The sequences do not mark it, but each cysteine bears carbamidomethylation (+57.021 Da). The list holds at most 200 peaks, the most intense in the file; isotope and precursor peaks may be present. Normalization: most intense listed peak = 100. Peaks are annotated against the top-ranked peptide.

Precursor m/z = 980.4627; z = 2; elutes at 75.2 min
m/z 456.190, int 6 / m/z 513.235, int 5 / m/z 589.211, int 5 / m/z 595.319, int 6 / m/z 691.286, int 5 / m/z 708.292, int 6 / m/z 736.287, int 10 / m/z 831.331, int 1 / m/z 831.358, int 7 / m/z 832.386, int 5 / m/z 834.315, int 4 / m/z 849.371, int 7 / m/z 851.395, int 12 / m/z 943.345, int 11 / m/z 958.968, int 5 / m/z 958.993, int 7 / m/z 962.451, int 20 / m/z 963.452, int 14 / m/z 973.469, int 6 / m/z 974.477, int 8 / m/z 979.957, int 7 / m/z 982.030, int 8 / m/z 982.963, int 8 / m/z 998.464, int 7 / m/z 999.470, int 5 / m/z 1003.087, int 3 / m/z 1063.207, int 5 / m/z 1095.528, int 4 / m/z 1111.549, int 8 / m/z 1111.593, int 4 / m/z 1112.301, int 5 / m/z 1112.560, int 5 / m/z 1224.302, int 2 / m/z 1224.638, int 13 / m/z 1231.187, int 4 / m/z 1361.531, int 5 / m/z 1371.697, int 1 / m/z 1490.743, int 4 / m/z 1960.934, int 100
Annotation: 851.40 (y7); 998.46 (y8 +F); 1111.55 (y9 +I); 1224.64 (y10 +L); 1371.70 (y11 +F); 589.21 (b7); 736.29 (b8 +F); 849.37 (b9 +L); 962.45 (b10 +I); 831.36 (b9-H2O); 708.29 (a8); 963.45 (b10 13C); 999.47 (y8 13C); 1112.56 (y9 13C)
Rank 1: GGGSQSDFLIFDNYNIGR (prob. 90%)
Monoisotopic mass: 1958.9123 Da
Share of listed intensity explained: 35%
Backbone bonds with an ion: 5 of 17
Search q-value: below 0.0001

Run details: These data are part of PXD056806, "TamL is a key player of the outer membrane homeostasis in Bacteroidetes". Sample species: Flavobacterium johnsoniae. Recorded for this sample: medium: CYE medium. The proteins were cleaved with trypsin. MS instrument: timsTOF Pro.